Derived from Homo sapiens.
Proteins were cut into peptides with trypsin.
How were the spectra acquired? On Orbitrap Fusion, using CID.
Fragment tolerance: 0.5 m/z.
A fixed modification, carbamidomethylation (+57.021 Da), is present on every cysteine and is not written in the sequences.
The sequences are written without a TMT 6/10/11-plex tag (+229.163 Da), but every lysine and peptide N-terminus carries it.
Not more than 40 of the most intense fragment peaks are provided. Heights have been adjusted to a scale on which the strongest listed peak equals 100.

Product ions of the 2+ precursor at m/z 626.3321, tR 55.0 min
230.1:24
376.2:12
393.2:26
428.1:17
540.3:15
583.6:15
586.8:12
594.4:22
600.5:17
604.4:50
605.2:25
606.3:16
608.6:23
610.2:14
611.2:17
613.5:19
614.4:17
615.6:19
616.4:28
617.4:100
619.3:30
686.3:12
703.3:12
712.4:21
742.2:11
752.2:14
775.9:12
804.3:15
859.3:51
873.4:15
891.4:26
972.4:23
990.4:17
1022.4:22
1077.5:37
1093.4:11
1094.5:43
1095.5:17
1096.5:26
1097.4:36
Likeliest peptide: YFYTSVSR
ID confidence: firm, 99%
Molecular formula: C56[13C]4H87N12[15N]O16 | Calculated monoisotopic mass: 1250.6498 Da | Precursor error: -0.1 ppm | Explained intensity: 39% | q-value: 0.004 | Source protein: HLA class I histocompatibility antigen, B alpha chain (HLA-B, P01889) | Observed mass: 1250.650 Da | Order not fixed by the main ion series: none
Assignments:
230.1:24 = n/a
376.2:12 = n/a
393.2:26 = b1
428.1:17 = n/a
540.3:15 = b2
583.6:15 = n/a
586.8:12 = n/a
594.4:22 = n/a
600.5:17 = n/a
604.4:50 = n/a
605.2:25 = n/a
606.3:16 = n/a
608.6:23 = n/a
610.2:14 = n/a
611.2:17 = n/a
613.5:19 = n/a
614.4:17 = n/a
615.6:19 = n/a
616.4:28 = n/a
617.4:100 = parent-H2O²⁺
619.3:30 = n/a
686.3:12 = b3-NH3
703.3:12 = b3
712.4:21 = y6
742.2:11 = n/a
752.2:14 = n/a
775.9:12 = n/a
804.3:15 = b4
859.3:51 = y7
873.4:15 = b5-H2O
891.4:26 = b5
972.4:23 = b6-H2O
990.4:17 = b6
1022.4:22 = n/a
1077.5:37 = b7
1093.4:11 = n/a
1094.5:43 = n/a
1095.5:17 = n/a
1096.5:26 = n/a
1097.4:36 = n/a